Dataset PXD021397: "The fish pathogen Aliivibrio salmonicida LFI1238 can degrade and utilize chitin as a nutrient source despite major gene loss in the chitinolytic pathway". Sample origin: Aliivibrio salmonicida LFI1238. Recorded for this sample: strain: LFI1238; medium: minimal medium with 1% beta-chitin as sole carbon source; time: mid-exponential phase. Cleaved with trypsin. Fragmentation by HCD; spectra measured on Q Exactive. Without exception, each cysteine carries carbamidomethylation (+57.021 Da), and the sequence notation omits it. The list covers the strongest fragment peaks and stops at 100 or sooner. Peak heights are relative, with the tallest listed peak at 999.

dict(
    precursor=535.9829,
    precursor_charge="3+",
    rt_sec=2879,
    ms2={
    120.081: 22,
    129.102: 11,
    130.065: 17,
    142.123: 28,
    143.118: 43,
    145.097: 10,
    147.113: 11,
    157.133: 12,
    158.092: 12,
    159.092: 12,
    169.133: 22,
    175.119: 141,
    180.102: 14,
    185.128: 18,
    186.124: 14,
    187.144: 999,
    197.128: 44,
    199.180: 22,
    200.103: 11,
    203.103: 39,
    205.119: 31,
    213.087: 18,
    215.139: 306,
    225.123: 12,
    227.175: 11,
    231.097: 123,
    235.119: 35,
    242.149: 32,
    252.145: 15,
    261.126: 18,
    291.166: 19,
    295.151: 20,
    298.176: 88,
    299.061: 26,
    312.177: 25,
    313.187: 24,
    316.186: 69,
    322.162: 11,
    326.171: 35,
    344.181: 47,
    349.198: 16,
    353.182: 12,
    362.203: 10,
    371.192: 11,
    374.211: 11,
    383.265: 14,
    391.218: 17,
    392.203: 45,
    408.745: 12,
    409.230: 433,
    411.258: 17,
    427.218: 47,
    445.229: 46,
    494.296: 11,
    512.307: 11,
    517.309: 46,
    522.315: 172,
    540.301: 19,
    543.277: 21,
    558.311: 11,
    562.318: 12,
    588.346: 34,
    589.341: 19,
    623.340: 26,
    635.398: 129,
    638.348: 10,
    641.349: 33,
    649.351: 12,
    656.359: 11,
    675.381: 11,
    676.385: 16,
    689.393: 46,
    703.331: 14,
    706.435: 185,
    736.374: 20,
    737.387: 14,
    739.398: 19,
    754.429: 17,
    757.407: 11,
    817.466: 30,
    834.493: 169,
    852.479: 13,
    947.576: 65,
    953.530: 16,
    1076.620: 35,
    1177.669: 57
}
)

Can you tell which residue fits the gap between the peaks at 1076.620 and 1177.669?
gap=101.049; residue=threonine (T); residue mass=101.048

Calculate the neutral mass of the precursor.
Computed: 1604.927 Da. Method: (m/z − 1.00728) × 3.

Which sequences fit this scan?
TLTITEIQALLPHR (prob. 99%)

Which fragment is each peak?
175.119 [y1+] | 312.177 [y2+] | 409.230 [y3+] | 205.119 [y3++] | 522.315 [y4+] | 635.398 [y5+] | 706.435 [y6+] | 834.493 [y7+] | 947.576 [y8+] | 1076.620 [y9+] | 1177.669 [y10+] | 589.341 [y10++] | 215.139 [b2+] | 316.186 [b3+] | 158.092 [y1-NH3+] | 295.151 [y2-NH3+] | 391.218 [y3-H2O+] | 392.203 [y3-NH3+] | 817.466 [y7-NH3+] | 197.128 [b2-H2O+] | 298.176 [b3-H2O+] | 411.258 [b4-H2O+] | 512.307 [b5-H2O+] | 641.349 [b6-H2O+] | 754.429 [b7-H2O+] | 953.530 [b9-H2O+] | 187.144 [a2+] | 157.133 [AL-CO internal] | 185.128 [AL internal] | 199.180 [LL-CO internal] | 200.103 [QA internal] | 203.103 [TE-CO internal] | 213.087 [TE-H2O internal] | 227.175 [LL internal] | 231.097 [TE internal] | 235.119 [PH internal] | 242.149 [IQ internal] | 313.187 [IQA internal] | 326.171 [ITE-H2O internal] | 344.181 [ITE internal] | 353.182 [EIQ-H2O internal] | 371.192 [EIQ internal] | 445.229 [TITE internal]
Likely co-fragmented peptide: IM[Oxidation]LVDDVITAGTAIR/3 at m/z 535.30, with 261.126 [b2+] | 374.211 [b3+] | 517.309 [y5+] | 588.346 [y6+] | 689.393 [y7+] | 703.331 [b6+]